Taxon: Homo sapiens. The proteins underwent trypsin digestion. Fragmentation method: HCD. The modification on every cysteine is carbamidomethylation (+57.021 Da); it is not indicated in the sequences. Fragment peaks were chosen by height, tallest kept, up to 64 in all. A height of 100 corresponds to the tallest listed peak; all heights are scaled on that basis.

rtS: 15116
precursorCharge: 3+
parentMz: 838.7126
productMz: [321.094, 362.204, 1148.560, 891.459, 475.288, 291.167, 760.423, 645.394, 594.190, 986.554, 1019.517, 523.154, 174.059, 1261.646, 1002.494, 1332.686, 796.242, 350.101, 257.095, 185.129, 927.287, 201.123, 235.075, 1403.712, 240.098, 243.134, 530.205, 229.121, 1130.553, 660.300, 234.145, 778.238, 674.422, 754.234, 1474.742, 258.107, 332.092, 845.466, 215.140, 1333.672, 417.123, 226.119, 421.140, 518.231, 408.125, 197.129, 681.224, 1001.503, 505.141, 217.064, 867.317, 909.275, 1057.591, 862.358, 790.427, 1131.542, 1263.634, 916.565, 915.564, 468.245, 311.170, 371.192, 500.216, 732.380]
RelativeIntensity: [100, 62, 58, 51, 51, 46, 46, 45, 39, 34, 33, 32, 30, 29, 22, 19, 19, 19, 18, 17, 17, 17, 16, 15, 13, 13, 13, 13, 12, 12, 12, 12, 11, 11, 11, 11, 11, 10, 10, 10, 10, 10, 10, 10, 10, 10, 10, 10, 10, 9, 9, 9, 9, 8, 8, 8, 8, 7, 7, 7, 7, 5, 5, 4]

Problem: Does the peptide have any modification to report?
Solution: Yes, this peptide has acetylation on the N-terminus and oxidation on M2.

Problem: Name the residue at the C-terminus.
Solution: Lysine (K)

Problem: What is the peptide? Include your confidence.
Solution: [Acetyl]-MM[Oxidation]SDASDMLAAALEQMDGIIAGSK [high, 85%]; else [Acetyl]-M[Oxidation]MSDASDMLAAALEQMDGIIAGSK [very low, 15%]
Same sequence; the site is what is uncertain.

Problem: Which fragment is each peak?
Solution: 174.059 = b1+, 185.129 = internal-LA, 215.140 = internal-LE-CO, 217.064 = internal-M[Oxidation]S-H2O, 234.145 = y2+, 235.075 = internal-M[Oxidation]S, 240.098 = internal-EQ-H2O, 243.134 = internal-LE, 257.095 = b2-CH4SO+, 258.107 = internal-EQ, 291.167 = y3+, 321.094 = b2+, 332.092 = internal-M[Oxidation]SD-H2O, 350.101 = internal-M[Oxidation]SD, 362.204 = y4+, 371.192 = internal-LEQ, 408.125 = b3+, 421.140 = internal-M[Oxidation]SDA, 475.288 = y5+, 505.141 = b4-H2O+, 523.154 = b4+, 594.190 = b5+, 645.394 = y7+, 681.224 = b6+, 760.423 = y8+, 778.238 = b7-H2O+, 796.242 = b7+, 891.459 = y9+, 909.275 = b8-H2O+, 927.287 = b8+, 1001.503 = y10-H2O+, 1002.494 = y10-NH3+, 1019.517 = y10+, 1130.553 = y11-H2O+, 1131.542 = y11-NH3+, 1148.560 = y11+, 1261.646 = y12+, 1332.686 = y13+, 1403.712 = y14+

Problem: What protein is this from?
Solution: Liprin-beta-1 (PPFIBP1, Q86W92), residues 1 to 24.

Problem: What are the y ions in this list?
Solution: y2, y3, y4, y5, y7, y8, y9, y10, y11, y12, y13 and y14.

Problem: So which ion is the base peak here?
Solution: Ion: b2+. m/z: 321.094. Corresponds to the first 2 residues (MM), charge 1+.

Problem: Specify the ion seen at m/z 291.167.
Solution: m/z 291.167, ion y3+, the last 3 residues (GSK), charge 1+.